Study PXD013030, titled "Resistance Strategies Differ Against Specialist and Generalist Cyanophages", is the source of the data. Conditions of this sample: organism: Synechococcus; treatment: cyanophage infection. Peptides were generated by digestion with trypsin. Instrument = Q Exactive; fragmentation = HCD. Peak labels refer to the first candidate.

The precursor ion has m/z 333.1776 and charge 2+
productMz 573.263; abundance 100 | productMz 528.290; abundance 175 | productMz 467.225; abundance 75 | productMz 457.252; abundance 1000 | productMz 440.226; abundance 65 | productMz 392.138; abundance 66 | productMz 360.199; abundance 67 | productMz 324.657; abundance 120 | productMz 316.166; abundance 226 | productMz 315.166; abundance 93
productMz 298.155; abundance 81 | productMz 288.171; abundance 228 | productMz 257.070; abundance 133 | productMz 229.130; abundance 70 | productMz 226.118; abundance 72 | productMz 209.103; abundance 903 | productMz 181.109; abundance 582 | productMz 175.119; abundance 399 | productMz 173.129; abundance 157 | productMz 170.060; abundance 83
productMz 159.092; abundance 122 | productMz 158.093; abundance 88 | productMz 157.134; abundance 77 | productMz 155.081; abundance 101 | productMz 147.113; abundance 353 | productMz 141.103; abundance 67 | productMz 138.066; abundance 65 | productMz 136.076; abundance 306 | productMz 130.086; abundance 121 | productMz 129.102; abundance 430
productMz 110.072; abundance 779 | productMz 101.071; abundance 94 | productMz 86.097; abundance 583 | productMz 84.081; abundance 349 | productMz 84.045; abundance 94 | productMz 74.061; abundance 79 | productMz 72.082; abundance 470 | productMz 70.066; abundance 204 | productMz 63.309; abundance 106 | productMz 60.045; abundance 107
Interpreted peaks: 175.119 -> y1 | 360.199 -> y4 | 457.252 -> y5 | 229.130 -> y5++ | 528.290 -> y6 | 209.103 -> b2 | 158.093 -> y1-NH3 | 440.226 -> y5-NH3 | 181.109 -> a2 | 155.081 -> int(PG) | 226.118 -> int(APG) | 70.066 -> P immonium | 110.072 -> H immonium
Proposed sequence: HAPGAGR
How sure: 95%
PTMs: none
Formula: C27H44N12O8
Calculated mass: 664.3405 Da
Explained intensity: 48%
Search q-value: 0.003
Cleavage: one end was not made by the enzyme
Order taken from the database: G4-G6